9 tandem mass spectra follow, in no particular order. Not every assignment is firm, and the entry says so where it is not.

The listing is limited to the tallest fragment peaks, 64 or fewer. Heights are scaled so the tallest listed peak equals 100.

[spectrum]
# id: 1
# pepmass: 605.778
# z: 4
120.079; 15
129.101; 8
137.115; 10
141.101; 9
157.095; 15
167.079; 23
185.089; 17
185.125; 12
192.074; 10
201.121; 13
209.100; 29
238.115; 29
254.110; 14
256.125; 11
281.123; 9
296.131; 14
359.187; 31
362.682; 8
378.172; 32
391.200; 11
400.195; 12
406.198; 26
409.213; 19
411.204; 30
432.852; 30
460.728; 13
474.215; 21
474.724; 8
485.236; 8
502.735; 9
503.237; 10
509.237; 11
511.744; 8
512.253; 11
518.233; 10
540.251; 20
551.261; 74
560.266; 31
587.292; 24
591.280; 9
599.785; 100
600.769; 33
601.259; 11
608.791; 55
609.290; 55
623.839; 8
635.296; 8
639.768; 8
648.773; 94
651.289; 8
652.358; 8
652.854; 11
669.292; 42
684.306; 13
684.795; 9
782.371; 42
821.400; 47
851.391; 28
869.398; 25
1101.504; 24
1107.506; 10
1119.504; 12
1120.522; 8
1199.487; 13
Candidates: {"AHSLMELSPSAPPGGS(ph)PHLDSSR(+10)": "99%"}
Organism: Homo sapiens | Order not shown by the fragments: A1-H2, P9-A11, P13-S16
Matched peaks:
y12-H3PO4^2+ 599.79
y12^2+ 648.77
y11-H3PO4^2+ 551.26
y7 821.40
b6 669.29
b7 782.37
y3 359.19
y12^3+ 432.85
y7^2+ 411.20
internal PSA-H2O 238.12
b2 209.10
b8-H2O 851.39
b8 869.40
y11-H3PO4 1101.50
y5 587.29
internal SP-H2O 167.08
y4 474.22
b5 540.25
b4 409.21
internal SP 185.09
internal SP-CO 157.10
b3 296.13
internal SL 201.12
y11 1199.49
y1 185.13
prec-H2O^4+ 601.26
internal PSA 256.13
b4-H2O 391.20
a5 512.25
y10-H3PO4^2+ iso1 503.24
y10-H3PO4^2+ 502.74
y13-H3PO4^2+ 635.30
y6^2+ 362.68
b9-H2O^2+ 474.72
y12-H2O^2+ 639.77
b6-H2O 651.29

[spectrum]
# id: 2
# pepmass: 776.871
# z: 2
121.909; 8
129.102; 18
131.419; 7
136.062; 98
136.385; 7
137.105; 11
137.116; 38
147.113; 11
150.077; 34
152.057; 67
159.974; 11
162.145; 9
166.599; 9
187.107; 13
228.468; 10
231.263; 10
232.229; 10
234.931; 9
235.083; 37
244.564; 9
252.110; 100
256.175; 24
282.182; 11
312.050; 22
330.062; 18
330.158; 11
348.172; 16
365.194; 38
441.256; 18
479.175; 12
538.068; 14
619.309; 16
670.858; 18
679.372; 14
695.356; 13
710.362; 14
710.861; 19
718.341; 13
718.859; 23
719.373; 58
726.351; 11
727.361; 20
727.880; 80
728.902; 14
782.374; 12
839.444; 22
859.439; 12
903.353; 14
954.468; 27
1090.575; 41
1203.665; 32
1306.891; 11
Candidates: {"NHLK(+8)DLS(ph)SEGQTK(+8)": "55%", "NHLK(+8)DLSS(ph)EGQTK(+8)": "40%"}
Organism: Homo sapiens
Matched peaks under the best match:
b2 252.11
prec-H3PO4^2+ 727.88
y10-H3PO4 1090.58
y1-H2O 137.12
b3 365.19
b2-NH3 235.08
y11-H3PO4 1203.67
y9-H3PO4 954.47
y2 256.18
y8-H3PO4 839.44
y12-H2O^2+ 710.86
y4 441.26
y12-H3PO4^2+ 670.86
b3-NH3 348.17
y7-H3PO4 726.35

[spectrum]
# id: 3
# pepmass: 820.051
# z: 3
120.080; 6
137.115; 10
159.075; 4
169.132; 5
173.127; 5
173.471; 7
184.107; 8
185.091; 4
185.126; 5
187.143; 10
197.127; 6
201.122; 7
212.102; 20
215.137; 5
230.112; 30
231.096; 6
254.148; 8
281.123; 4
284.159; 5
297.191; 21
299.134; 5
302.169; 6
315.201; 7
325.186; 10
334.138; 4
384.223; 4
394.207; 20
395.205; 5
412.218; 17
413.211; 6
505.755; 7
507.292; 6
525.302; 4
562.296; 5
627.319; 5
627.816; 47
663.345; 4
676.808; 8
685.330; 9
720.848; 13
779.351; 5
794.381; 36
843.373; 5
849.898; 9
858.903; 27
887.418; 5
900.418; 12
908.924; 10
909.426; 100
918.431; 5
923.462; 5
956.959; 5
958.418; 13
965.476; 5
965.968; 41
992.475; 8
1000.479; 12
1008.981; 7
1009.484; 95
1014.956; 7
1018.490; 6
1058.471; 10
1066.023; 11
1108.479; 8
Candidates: {"AGTLSITEFADMLSGNAGGFR(+10)S(ph)R(+10)": "95%"}
Organism: Homo sapiens | Order not shown by the fragments: A1-T3, T7-E8, F9-D11, M12-L13, S14-A17, G18-S22
Matched peaks:
y17-H3PO4^2+ 909.43
y19-H3PO4^2+ 1009.48
y12-H3PO4^2+ 627.82
y18-H3PO4^2+ 965.97
y15-H3PO4^2+ 794.38
b3 230.11
y16-H3PO4^2+ 858.90
b3-H2O 212.10
b5-H2O 412.22
y14-H3PO4^2+ 720.85
y17^2+ 958.42
y20-H3PO4^2+ 1066.02
b4-H2O 325.19
internal TL-CO 187.14
y19^2+ 1058.47
y13-H3PO4^2+ 685.33
y2-H3PO4 254.15
y10 1108.48
y12^2+ 676.81
internal LS 201.12
y10-H3PO4^2+ 505.76
y18^2+ 1014.96
internal TL-H2O 197.13
immonium F 120.08
internal TE 231.10
internal TLS 302.17
y11-H3PO4^2+ 562.30
internal TLS-H2O 284.16
internal TL 215.14
y6 779.35
y1 185.13
y9-H3PO4 923.46
internal LS-CO 173.13
y15^2+ 843.37
b6-H2O 525.30
internal FAD 334.14
internal GT 159.08

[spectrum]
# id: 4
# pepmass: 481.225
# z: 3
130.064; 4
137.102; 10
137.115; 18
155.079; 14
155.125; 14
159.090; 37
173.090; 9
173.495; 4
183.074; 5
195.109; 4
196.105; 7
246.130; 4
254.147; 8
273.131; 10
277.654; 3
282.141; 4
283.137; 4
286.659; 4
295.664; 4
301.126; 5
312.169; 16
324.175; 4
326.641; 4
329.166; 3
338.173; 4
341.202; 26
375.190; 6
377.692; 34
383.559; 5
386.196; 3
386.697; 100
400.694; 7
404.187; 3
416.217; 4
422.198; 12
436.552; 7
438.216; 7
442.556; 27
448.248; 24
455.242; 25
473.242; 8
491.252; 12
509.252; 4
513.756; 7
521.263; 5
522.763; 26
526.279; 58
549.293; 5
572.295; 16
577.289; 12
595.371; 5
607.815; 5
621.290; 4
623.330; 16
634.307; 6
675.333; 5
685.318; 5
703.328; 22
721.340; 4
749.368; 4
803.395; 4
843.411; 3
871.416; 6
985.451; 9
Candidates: {"EAVR(+10)EGS(ph)PANWK(+8)": "99%"}
Organism: Homo sapiens | Order not shown by the fragments: E1-A2, V3-S7
Matched peaks:
y4 526.28
immonium W 159.09
y9-H3PO4^2+ 522.76
y2 341.20
y3 455.24
b4-H2O 448.25
y1-H2O 137.12
y10-H3PO4^2+ 572.30
y5^2+ 312.17
y5 623.33
y1 155.13
b5-H2O 577.29
internal NW-CO 273.13
a2 173.09
y3-NH3 438.22
b6-H2O 634.31
y7-H3PO4^2+ 375.19
y11-H3PO4^2+ 607.82
b2-H2O 183.07
internal NW 301.13
b7-H3PO4 721.34
b3-H2O 282.14
y7-H3PO4 749.37
y10^2+ 621.29
internal PAN 283.14
y2-NH3 324.18
y4-NH3 509.25

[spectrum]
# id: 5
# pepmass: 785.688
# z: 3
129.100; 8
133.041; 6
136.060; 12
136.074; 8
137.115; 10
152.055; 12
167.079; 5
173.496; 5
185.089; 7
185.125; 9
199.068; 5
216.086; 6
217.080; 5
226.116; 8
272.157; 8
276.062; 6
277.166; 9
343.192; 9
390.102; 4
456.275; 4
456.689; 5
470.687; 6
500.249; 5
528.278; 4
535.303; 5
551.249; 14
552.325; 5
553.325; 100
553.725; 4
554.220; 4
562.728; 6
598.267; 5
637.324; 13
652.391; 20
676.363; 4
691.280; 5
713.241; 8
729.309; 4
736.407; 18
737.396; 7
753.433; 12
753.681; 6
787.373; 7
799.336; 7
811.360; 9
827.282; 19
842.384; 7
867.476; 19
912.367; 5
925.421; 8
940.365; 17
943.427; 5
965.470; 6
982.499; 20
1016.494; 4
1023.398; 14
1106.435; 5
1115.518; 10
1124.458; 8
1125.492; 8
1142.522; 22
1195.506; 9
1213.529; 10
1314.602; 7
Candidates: {"TR(+10)S(ph)YDNLTTAC(cam)DNTVPLASR(+10)": "85%", "T(ph)R(+10)SYDNLTTAC(cam)DNTVPLASR(+10)": "10%"}
Organism: Homo sapiens | Order not shown by the fragments: T1-D5, T9-A10
Matched peaks under the best match:
y5 553.33
y10 1142.52
y6 652.39
y9 982.50
b6 827.28
y8 867.48
y7-NH3 736.41
b7 940.37
b8-H2O 1023.40
y7 753.43
b10-H3PO4 1115.52
y5^2+ 277.17
y1 185.13
y3 343.19
immonium Y 136.07
b5 713.24
b9-H2O 1124.46
y10-NH3 1125.49
y2 272.16
b7-H3PO4 842.38
y12 1314.60
b7^2+ 470.69
b9-H2O^2+ 562.73
internal C(cam)D 276.06
y9-NH3 965.47
immonium C(cam) 133.04
a7 912.37
b4-H3PO4 500.25
b8-H3PO4 943.43
b6-H3PO4 729.31
y4 456.28
internal C(cam)DN 390.10

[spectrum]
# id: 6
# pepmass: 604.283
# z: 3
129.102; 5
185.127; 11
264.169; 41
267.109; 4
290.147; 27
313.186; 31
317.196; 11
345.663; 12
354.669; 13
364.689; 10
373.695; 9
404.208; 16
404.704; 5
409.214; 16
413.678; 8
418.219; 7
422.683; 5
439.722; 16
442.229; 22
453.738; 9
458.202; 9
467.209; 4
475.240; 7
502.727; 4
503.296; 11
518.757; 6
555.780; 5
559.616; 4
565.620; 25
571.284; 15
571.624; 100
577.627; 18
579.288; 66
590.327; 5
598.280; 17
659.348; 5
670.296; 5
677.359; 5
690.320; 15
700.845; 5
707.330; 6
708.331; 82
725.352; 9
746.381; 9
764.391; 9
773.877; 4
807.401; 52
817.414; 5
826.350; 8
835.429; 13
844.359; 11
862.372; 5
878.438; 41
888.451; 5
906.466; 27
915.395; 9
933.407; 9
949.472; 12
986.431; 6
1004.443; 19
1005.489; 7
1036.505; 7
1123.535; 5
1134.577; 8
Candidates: {"R(+10)PAS(ph)VSSSAAVEHEQR(+10)": "90%", "R(+10)PASVS(ph)SSAAVEHEQR(+10)": "10%"}
Organism: Homo sapiens | Order not shown by the fragments: R1-P2, A3-S6
Matched peaks under the best match:
prec-H3PO4^3+ 571.62
y5 708.33
y4 579.29
y6 807.40
y7 878.44
b2 264.17
y2 313.19
b10-H3PO4 906.47
y4^2+ 290.15
y3 442.23
b10 1004.44
prec-H2O^3+ 598.28
y7^2+ 439.72
y5-H2O 690.32
b9-H3PO4 835.43
y5^2+ 354.67
y5-H2O^2+ 345.66
y8 949.47
b5-H3PO4 503.30
b8-H2O 844.36
b3-H2O 317.20
y1 185.13
b10-H3PO4^2+ 453.74
b8-H3PO4 764.39
y14-H3PO4^2+ 725.35
b9-H2O 915.40
b9-H2O^2+ 458.20
b9 933.41
b12-H3PO4 1134.58
b9-H3PO4^2+ 418.22
y8^2+ 475.24
y9 1036.51
b10-H2O 986.43
y9^2+ 518.76
b7-H3PO4 677.36
b8-H2O^2+ 422.68
b14-H3PO4^2+ 700.85
b6-H3PO4 590.33
b6-H2O 670.30
y10 1123.54
b8 862.37
y15-H3PO4^2+ 773.88
b9^2+ 467.21
internal EH 267.11
b10^2+ 502.73

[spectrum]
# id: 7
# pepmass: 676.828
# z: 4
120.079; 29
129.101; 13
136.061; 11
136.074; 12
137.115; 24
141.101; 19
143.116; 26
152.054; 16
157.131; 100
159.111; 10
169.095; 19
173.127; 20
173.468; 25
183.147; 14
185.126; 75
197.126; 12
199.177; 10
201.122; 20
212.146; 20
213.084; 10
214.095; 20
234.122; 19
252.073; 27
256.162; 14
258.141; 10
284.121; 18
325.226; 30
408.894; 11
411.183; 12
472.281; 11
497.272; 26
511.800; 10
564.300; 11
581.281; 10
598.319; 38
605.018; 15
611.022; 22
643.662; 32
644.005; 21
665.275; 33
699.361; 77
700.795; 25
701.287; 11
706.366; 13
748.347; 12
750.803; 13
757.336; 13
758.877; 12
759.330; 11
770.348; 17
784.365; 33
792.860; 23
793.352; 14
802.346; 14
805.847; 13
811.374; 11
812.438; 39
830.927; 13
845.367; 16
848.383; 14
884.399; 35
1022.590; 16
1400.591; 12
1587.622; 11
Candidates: unassigned

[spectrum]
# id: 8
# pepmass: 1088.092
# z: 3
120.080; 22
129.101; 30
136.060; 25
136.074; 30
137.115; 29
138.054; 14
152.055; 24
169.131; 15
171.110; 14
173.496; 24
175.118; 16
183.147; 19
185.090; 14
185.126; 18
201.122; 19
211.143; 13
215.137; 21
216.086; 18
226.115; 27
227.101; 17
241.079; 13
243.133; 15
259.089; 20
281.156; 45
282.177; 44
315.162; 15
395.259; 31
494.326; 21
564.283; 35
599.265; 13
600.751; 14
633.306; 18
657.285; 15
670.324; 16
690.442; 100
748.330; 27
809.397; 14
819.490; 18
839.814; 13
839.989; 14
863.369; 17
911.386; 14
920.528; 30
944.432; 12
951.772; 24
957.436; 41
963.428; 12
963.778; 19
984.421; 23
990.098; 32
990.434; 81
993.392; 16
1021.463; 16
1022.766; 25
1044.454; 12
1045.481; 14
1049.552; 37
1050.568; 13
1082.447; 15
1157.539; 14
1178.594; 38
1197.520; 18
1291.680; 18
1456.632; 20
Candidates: {"R(+10)NPWS(ph)DDES(ph)K(+8)S(ph)ES(ph)DLEETEPVVIPR(+10)": "99%"}
Organism: Homo sapiens | Order not shown by the fragments: R1-N2, P3-W4, S5-D14, P20-V21
Matched peaks:
y6 690.44
b2 281.16
y2 282.18
y10 1178.59
y9 1049.55
b4 564.28
y3 395.26
y8 920.53
b6-H3PO4 748.33
y4 494.33
y7 819.49
b5-H3PO4 633.31
y1 185.13
y11 1291.68
b7-H3PO4 863.37
y9 iso1 1050.57

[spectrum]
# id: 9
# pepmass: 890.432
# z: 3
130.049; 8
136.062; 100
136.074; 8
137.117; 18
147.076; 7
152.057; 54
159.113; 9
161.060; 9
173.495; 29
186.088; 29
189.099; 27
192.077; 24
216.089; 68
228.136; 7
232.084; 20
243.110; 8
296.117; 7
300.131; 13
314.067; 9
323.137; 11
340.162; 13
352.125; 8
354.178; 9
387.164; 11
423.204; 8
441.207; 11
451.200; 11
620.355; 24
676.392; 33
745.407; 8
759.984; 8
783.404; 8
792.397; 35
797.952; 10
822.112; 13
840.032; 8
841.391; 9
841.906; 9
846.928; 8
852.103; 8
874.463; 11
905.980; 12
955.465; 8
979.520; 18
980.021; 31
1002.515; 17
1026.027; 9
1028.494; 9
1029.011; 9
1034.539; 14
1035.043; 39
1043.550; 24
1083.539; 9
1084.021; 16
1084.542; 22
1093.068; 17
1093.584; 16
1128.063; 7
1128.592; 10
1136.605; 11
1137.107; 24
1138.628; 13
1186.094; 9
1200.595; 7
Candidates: {"GGGQSVQFTDIETLK(+8)QES(ph)PNGSR(+10)K(+8)": "98%"}
Organism: Homo sapiens | Order not shown by the fragments: G1-Q4, V6-Q7, F8-D10, I11-S18, P19-K24
Matched peaks:
y6 676.39
y17-H3PO4^2+ iso1 980.02
y20-H3PO4^2+ iso1 1137.11
y18-H3PO4^2+ 1043.55
y17-H3PO4^2+ 979.52
y1-H2O 137.12
y19-H3PO4^2+ 1093.07
y9-H3PO4 1002.52
y19-H3PO4^2+ iso1 1093.58
y18-NH3^2+ 1084.02
b4 300.13
y10-H3PO4 1138.63
y16-H3PO4^2+ 905.98
y20-H3PO4^2+ 1136.61
b5 387.16
y8-H3PO4 874.46
y14-H3PO4^2+ 797.95
y17^2+ iso1 1029.01
y18-H2O^2+ 1083.54
y17^2+ 1028.49
internal GGQ 243.11
y7-H3PO4 745.41
y14^2+ 846.93
y21-H3PO4^2+ 1200.60

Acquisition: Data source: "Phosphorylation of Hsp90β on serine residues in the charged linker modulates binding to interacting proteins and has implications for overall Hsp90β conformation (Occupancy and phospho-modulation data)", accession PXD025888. Material from Homo sapiens was analysed. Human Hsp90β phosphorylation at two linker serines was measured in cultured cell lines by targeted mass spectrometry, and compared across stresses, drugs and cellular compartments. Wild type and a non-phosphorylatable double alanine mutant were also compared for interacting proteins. The instrument in this experiment was Orbitrap Fusion.